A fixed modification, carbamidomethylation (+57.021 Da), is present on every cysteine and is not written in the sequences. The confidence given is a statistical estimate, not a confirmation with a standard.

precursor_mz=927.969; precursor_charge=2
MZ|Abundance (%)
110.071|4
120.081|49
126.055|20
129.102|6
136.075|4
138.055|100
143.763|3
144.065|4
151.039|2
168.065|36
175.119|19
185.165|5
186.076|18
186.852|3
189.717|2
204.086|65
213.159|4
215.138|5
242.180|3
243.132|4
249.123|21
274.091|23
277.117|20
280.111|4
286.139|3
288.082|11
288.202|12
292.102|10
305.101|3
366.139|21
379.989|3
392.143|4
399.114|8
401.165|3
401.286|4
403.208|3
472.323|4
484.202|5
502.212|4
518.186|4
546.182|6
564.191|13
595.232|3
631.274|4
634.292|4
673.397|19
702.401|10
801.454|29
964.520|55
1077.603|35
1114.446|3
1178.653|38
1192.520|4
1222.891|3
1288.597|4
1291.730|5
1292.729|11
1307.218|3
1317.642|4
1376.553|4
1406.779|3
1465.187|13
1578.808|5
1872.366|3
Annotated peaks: 964.520: y8, 120.081: imm. F, 1178.653: y10, 1077.603: y9, 801.454: y7, 249.123: a2, 277.117: b2, 673.397: y6, 175.119: y1, 564.191: b5, 288.202: y2, 288.082: int. DGD, 546.182: b5-H2O, 1578.808: y14, 1291.730: y11, 215.138: int. LT, 392.143: b3, 401.286: y3, 136.075: imm. Y, 472.323: y4, 401.165: int. DGDL, 286.139: int. GDL
Proposed peptides: {"FQ(+0.98)DGDLTLYQSNAILR": "near certain"}
Modifications: deamidation on Q2; Molecular formula: C82H127N21O28; Monoisotopic mass: 1853.9159 Da; Explained intensity: 45%; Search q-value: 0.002; Source protein: Glutathione S-transferase (LOC100053249, F6VSN2); Location: 66-81; Species: Equus caballus; Neutral mass: 1853.923 Da

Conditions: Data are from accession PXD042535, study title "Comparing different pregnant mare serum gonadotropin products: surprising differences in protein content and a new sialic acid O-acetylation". Organism of origin: Equus caballus. The proteins were cleaved with trypsin. Mass spectrometer: Q Exactive.